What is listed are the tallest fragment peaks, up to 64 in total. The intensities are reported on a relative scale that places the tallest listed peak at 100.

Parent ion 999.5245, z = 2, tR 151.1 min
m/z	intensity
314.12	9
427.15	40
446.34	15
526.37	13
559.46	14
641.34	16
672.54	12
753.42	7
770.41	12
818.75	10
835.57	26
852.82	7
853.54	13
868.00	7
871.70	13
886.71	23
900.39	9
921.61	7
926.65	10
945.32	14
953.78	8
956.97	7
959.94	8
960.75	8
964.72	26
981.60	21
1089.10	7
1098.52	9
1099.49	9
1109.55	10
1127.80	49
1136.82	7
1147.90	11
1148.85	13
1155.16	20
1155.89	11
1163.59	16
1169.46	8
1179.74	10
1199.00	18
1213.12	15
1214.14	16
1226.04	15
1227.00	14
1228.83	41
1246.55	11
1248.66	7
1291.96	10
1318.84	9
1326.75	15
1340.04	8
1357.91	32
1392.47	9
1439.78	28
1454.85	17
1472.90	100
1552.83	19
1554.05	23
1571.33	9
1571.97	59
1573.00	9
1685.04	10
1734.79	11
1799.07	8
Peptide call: [Carbamidomethyl]-AANIVDETYEYILTVVK
Certainty: fair
Measured neutral mass: 1997.034 Da
Peak annotations:
314.12	9	b3
427.15	40	b4
446.34	15	y4
526.37	13	b5
559.46	14	y5
641.34	16	b6
672.54	12	y6
753.42	7	b7-NH3
770.41	12	b7
818.75	10	n/a
835.57	26	y7
852.82	7	n/a
853.54	13	b8-H2O
868.00	7	n/a
871.70	13	n/a
886.71	23	n/a
900.39	9	y15++
921.61	7	n/a
926.65	10	n/a
945.32	14	n/a
953.78	8	n/a
956.97	7	n/a
959.94	8	n/a
960.75	8	n/a
964.72	26	y8
981.60	21	n/a
1089.10	7	n/a
1098.52	9	n/a
1099.49	9	n/a
1109.55	10	n/a
1127.80	49	y9
1136.82	7	n/a
1147.90	11	n/a
1148.85	13	n/a
1155.16	20	n/a
1155.89	11	n/a
1163.59	16	b10
1169.46	8	n/a
1179.74	10	n/a
1199.00	18	n/a
1213.12	15	n/a
1214.14	16	n/a
1226.04	15	n/a
1227.00	14	n/a
1228.83	41	y10
1246.55	11	n/a
1248.66	7	n/a
1291.96	10	n/a
1318.84	9	n/a
1326.75	15	b11
1340.04	8	n/a
1357.91	32	y11
1392.47	9	n/a
1439.78	28	b12
1454.85	17	y12-H2O
1472.90	100	y12
1552.83	19	b13
1554.05	23	n/a
1571.33	9	n/a
1571.97	59	y13
1573.00	9	y13 isotope
1685.04	10	y14
1734.79	11	n/a
1799.07	8	y15

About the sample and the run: The sample comes from Staphylococcus aureus subsp. aureus str. Newman. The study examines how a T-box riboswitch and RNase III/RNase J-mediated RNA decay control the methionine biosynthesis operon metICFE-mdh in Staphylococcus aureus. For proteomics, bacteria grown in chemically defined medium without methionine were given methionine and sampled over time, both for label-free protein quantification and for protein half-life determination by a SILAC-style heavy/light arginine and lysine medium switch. The peptides come from proteins digested with trypsin. Fragmentation: CID. Fragment masses are of low resolution, good to about 0.5 m/z.